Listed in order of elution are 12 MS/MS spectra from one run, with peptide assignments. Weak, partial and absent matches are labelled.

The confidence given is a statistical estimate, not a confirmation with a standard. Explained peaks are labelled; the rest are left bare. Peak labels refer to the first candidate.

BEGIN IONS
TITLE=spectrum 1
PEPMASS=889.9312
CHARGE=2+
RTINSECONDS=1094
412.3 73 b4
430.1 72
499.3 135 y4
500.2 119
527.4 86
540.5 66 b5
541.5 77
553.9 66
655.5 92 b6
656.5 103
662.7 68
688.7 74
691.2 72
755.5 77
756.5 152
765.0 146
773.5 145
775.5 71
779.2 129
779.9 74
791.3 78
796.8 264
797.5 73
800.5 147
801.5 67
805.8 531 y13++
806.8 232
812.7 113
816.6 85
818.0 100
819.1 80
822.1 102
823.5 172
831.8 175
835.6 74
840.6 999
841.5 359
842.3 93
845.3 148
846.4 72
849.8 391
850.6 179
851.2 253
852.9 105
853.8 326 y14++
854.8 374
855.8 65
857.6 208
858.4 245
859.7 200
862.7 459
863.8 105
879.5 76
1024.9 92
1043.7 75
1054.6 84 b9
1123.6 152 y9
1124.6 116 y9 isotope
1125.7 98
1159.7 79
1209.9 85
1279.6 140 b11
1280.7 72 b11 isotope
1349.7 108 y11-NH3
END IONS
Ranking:
- APSRQDVY[Phospho]GPQPQVR via the M+1 peak	firm, 99%
Mods: phosphorylation on Y8 | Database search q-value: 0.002 | Protein match: Catenin delta-1 (CTNND1, O60716) | Taxon: Homo sapiens

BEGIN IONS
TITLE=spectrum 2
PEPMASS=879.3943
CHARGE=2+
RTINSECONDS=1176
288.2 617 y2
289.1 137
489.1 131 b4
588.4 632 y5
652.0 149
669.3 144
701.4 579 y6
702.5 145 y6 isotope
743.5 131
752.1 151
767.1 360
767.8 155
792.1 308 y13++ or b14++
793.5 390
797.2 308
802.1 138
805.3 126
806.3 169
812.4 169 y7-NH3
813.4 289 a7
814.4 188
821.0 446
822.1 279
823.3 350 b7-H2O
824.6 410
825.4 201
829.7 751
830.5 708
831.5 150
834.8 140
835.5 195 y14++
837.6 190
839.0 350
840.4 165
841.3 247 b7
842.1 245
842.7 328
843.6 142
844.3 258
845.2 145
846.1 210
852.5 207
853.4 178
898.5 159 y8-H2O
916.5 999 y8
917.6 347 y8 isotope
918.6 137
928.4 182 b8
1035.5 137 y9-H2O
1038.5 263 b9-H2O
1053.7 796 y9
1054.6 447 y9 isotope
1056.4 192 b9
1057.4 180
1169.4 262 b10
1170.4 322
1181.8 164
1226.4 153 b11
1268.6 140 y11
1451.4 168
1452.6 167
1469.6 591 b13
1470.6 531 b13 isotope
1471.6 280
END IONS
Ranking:
- SSY[Phospho]ASQHSQLGQDLR via the M+1 peak	firm, 98%
Mods: phosphorylation on Y3 | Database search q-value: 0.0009 | Protein match: Plakophilin-4 (PKP4, Q99569) | Taxon: Homo sapiens

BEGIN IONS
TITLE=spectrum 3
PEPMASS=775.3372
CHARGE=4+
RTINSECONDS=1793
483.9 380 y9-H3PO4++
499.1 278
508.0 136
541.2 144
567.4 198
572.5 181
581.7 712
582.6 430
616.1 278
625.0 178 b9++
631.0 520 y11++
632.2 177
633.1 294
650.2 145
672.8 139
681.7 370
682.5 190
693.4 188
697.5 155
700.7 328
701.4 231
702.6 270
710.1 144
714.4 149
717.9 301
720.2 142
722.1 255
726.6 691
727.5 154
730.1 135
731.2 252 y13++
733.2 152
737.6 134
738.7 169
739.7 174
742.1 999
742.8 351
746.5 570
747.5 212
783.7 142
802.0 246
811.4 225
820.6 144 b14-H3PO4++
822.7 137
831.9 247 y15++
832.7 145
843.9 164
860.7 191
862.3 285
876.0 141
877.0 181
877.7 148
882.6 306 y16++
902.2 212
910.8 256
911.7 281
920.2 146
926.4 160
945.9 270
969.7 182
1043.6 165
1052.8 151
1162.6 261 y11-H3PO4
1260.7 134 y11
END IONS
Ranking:
- RRHSS[Phospho]ETFS[Phospho]STTTVTPVS[Phospho]PSFAHNPK	speculative, 20%
- RRHS[Phospho]SETFS[Phospho]STTTVTPVS[Phospho]PSFAHNPK	speculative, 15%
- RRHS[Phospho]S[Phospho]ETFSSTTTVTPVS[Phospho]PSFAHNPK	speculative, 5%
- RRHSS[Phospho]ETFSS[Phospho]TTTVTPVS[Phospho]PSFAHNPK	speculative, 5%
- another sequence or form	tentative, 55%

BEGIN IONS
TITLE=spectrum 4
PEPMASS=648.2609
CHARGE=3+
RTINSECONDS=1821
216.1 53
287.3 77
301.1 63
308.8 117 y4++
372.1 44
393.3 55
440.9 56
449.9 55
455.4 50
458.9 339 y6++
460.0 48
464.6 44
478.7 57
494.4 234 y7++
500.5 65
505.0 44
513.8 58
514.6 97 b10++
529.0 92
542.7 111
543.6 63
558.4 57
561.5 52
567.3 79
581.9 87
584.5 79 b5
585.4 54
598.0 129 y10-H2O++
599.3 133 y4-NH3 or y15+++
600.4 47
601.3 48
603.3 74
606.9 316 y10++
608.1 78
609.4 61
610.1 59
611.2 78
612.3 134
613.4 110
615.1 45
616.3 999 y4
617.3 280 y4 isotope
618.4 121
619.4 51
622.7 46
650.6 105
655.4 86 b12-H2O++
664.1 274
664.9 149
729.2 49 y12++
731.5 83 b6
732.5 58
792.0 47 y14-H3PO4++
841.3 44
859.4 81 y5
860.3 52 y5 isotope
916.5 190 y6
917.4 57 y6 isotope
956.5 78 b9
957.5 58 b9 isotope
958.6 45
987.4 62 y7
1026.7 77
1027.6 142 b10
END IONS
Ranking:
- FN[Deamidated]SHPFPGAAGY[Phospho]PT[Phospho]YR	tentative, 55%
- FNSHPFPGAAGY[Phospho]PTY[Phospho]R via the M+1 peak	speculative, 10%
- another sequence or form	speculative, 35%

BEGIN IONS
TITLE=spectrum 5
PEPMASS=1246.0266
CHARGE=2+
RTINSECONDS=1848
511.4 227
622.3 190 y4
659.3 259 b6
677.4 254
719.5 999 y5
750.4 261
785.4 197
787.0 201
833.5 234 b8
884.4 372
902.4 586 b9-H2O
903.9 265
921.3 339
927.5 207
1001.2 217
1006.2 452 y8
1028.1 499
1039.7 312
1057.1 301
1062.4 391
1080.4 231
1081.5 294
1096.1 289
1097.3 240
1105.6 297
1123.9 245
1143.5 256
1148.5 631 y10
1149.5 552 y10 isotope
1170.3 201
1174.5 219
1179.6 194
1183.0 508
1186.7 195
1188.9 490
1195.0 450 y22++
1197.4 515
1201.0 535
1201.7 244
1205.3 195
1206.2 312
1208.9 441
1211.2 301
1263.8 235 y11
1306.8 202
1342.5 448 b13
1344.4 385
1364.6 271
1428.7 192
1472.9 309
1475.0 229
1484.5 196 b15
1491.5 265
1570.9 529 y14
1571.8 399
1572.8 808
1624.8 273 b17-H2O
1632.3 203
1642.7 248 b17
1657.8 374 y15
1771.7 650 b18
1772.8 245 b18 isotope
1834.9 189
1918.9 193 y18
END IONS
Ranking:
- TATC[+58.0055]HSSSSPPIDAASAEPY[+79.9663]GFR via the M+1 peak	good, 90%
Protein match: Microtubule-associated protein 1B (MAP1B, P46821) | Taxon: Homo sapiens

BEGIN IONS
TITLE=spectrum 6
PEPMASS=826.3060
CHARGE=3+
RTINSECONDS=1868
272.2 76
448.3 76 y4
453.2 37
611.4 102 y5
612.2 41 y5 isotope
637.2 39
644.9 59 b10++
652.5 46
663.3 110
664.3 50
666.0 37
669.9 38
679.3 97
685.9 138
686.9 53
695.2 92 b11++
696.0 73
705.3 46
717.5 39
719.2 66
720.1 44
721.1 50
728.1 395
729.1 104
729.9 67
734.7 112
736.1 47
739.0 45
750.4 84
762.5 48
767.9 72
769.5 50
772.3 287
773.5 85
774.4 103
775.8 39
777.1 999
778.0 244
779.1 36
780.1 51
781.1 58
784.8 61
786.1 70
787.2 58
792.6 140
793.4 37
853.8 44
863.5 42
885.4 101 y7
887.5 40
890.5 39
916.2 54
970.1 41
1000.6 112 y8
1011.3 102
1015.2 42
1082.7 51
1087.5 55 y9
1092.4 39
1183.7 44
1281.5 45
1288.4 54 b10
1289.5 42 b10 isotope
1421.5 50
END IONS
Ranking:
- TPQASTY[+79.9663]SY[+79.9663]ETSDLC[+58.0055]YTAEK via the M+1 peak	speculative, 20%
- T[+79.9663]PQASTY[+79.9663]SYETSDLC[+58.0055]YTAEK via the M+1 peak	speculative, 15%
- T[+79.9663]PQASTYSY[+79.9663]ETSDLC[+58.0055]YTAEK via the M+1 peak	speculative, 15%
- TPQAS[+79.9663]TY[+79.9663]SYETSDLC[+58.0055]YTAEK via the M+1 peak	speculative, 5%
- another sequence or form	tentative, 45%

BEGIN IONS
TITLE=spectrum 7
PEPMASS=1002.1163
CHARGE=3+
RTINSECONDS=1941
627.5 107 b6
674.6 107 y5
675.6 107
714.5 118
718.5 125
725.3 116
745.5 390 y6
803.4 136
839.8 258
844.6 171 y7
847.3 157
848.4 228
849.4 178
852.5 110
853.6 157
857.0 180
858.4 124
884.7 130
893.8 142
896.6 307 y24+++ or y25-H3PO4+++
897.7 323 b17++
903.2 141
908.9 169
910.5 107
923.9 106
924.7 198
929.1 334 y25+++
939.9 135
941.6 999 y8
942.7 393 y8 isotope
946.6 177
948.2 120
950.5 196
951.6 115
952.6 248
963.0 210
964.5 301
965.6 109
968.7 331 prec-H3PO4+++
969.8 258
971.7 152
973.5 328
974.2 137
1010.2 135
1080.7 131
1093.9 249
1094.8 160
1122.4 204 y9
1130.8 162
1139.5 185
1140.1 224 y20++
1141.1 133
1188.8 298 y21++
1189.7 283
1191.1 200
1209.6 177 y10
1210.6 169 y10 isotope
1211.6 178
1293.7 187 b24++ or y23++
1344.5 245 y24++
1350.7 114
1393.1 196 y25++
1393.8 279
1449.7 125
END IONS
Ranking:
- M[Oxidation]APTPIPTRS[Phospho]PSDSSTAST[Phospho]PVAEQIER via the M+2 peak	tentative, 45%
- M[Oxidation]APTPIPTRSPS[Phospho]DSSTAST[Phospho]PVAEQIER via the M+2 peak	speculative, 10%
- M[Oxidation]APTPIPTRS[Phospho]PSDSSTAS[Phospho]TPVAEQIER via the M+2 peak	speculative, 10%
- M[Oxidation]APTPIPTRSPSDS[Phospho]STAST[Phospho]PVAEQIER via the M+2 peak	speculative, 5%
- another sequence or form	speculative, 30%

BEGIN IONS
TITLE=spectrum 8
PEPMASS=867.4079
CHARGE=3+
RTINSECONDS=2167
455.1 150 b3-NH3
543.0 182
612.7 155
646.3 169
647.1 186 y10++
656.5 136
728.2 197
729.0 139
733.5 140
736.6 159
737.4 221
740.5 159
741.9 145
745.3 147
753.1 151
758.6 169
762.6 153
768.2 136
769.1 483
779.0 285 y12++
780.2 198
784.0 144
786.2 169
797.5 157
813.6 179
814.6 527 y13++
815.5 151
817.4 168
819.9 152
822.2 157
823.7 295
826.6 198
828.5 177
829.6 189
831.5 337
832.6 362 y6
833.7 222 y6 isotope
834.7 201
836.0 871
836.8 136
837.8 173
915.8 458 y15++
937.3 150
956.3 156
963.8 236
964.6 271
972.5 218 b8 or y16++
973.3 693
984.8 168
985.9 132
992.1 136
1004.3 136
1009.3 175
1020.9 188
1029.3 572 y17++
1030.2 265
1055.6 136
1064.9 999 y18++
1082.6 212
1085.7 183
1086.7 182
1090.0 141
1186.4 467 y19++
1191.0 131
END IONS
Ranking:
- NNY[Phospho]ALNTTATYAEPYRPIQYR via the M+1 peak	tentative, 40%
- NNY[Phospho]ALNTTATYAEPYRPIQ[Deamidated]YR	speculative, 20%
- NN[Deamidated]Y[Phospho]ALNTTATYAEPYRPIQYR	speculative, 15%
- NNY[Phospho]ALN[Deamidated]TTATYAEPYRPIQYR	speculative, 15%
Protein match: Plakophilin-4 (PKP4, Q99569) | Taxon: Homo sapiens

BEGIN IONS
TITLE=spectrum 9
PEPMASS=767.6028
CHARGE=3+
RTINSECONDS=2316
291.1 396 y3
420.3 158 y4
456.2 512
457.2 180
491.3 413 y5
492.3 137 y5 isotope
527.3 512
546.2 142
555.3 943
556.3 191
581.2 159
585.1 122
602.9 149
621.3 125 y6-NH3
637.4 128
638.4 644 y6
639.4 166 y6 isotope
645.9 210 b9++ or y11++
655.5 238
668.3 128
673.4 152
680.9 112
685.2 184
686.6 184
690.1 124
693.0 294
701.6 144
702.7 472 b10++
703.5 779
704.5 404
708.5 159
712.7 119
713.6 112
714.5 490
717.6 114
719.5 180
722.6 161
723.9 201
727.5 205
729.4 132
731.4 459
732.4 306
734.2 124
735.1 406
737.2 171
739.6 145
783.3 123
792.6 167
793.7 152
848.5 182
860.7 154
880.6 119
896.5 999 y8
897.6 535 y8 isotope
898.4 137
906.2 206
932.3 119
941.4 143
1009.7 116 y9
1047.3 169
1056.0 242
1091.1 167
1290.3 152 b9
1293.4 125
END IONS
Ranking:
- MEDM[Oxidation]NEY[Phospho]S[Phospho]NIEEFAEGSK via the M+2 peak	tentative, 45%
- M[Oxidation]EDMNEY[Phospho]S[Phospho]NIEEFAEGSK via the M+2 peak	speculative, 30%
- M[Oxidation]EDMNEY[Phospho]S[Phospho]N[Deamidated]IEEFAEGSK via the M+1 peak	speculative, 10%
- M[Oxidation]EDMN[Deamidated]EY[Phospho]S[Phospho]NIEEFAEGSK via the M+1 peak	speculative, 5%
Protein match: Heterogeneous nuclear ribonucleoprotein D-like (HNRNPDL, O14979) | Taxon: Homo sapiens

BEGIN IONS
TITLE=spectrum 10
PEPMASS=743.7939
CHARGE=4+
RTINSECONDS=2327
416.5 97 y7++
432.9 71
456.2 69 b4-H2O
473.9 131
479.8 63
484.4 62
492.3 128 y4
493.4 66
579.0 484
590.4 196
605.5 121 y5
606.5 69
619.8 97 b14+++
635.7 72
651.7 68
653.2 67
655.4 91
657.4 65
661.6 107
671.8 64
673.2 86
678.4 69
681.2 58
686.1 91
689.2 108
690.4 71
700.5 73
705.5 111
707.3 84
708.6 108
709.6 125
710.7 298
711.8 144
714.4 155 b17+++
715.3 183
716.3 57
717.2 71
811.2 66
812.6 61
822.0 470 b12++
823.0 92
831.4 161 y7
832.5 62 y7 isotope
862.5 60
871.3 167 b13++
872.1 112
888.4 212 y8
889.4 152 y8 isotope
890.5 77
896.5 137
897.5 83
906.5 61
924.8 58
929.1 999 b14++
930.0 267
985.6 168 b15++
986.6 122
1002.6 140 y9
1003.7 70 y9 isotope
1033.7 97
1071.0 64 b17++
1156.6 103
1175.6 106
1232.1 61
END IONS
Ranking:
- DRDSHEDGDY[+79.9663]Y[+79.9663]EVDINGPEILAC[+58.0055]K via the M+1 peak	fair, 65%
- DRDS[+79.9663]HEDGDYY[+79.9663]EVDINGPEILAC[+58.0055]K via the M+1 peak	speculative, 10%
- DRDSHEDGDY[+79.9663]Y[+79.9663]EVDIN[+0.9840]GPEILAC[+58.0055]K	speculative, 10%
- DRDS[+79.9663]HEDGDY[+79.9663]YEVDINGPEILAC[+58.0055]K via the M+1 peak	speculative, 5%
Protein match: Protein bicaudal D homolog 2 (BICD2, Q8TD16) | Taxon: Homo sapiens

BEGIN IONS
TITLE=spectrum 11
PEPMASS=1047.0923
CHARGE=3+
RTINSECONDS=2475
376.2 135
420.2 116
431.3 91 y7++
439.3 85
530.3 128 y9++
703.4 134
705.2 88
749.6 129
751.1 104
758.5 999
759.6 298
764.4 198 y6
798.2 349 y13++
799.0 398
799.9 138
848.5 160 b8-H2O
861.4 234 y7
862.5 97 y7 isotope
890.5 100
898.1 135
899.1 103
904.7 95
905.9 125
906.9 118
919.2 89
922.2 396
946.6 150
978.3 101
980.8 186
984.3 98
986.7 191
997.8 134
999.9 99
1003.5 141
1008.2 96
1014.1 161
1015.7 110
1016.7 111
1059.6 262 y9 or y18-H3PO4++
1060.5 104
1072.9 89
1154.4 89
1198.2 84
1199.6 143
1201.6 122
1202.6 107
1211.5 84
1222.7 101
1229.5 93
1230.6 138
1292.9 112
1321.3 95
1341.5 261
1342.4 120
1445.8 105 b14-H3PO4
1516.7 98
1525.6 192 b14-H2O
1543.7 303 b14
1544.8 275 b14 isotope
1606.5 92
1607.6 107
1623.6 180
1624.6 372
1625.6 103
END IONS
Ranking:
- YSLADQTSGDQS[+79.9663]PLPPC[+58.0055]T[+79.9663]PTPPC[+58.0055]AEMR via the M+1 peak	speculative, 20%
- YSLADQTS[+79.9663]GDQS[+79.9663]PLPPC[+58.0055]TPTPPC[+58.0055]AEMR via the M+1 peak	speculative, 15%
- YSLADQT[+79.9663]SGDQS[+79.9663]PLPPC[+58.0055]TPTPPC[+58.0055]AEMR via the M+1 peak	speculative, 15%
- YS[+79.9663]LADQTSGDQSPLPPC[+58.0055]T[+79.9663]PTPPC[+58.0055]AEMR via the M+1 peak	speculative, 10%
- another sequence or form	tentative, 40%

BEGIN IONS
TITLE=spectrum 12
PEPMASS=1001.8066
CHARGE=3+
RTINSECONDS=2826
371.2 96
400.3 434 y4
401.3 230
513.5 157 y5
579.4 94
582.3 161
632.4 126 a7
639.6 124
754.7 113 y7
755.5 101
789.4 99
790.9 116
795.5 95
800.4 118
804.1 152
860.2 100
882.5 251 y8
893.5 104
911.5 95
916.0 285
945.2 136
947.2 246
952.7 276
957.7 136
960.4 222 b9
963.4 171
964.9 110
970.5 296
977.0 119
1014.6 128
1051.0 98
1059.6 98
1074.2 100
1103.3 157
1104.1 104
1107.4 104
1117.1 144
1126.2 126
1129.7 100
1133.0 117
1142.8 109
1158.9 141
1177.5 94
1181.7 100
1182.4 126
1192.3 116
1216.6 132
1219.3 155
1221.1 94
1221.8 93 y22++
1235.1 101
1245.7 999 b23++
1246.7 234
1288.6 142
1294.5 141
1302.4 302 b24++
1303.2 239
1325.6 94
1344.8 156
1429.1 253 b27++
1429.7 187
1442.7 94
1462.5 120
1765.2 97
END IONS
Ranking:
- SSVGETVY[Phospho]GGSDELSDDITQQQLLPGVK via the M+1 peak	tentative, 50%
- S[Phospho]SVGETVYGGSDELSDDITQQQLLPGVK via the M+1 peak	speculative, 20%
- SS[Phospho]VGETVYGGSDELSDDITQQQLLPGVK via the M+1 peak	speculative, 10%
- SSVGET[Phospho]VYGGSDELSDDITQQQLLPGVK via the M+1 peak	speculative, 5%
- another sequence or form	speculative, 15%
Protein match: Transcription elongation factor SPT5 (SUPT5H, O00267) | Taxon: Homo sapiens

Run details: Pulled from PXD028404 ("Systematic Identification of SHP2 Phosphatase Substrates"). The biological source of the sample is Homo sapiens. Recorded for this sample: strain: HEK293 SHP2 knockout; material: cells; genotype: SHP2 C459S/D425A substrate-trapping mutant; treatment: EGF; extract: SHP2 substrate-trap immunoprecipitation, PolyMAC phosphopeptide enrichment. Protease: trypsin. Acquisition details: instrument LTQ Orbitrap Velos, fragmentation CID. MS2 resolution: low (0.5 m/z tolerance).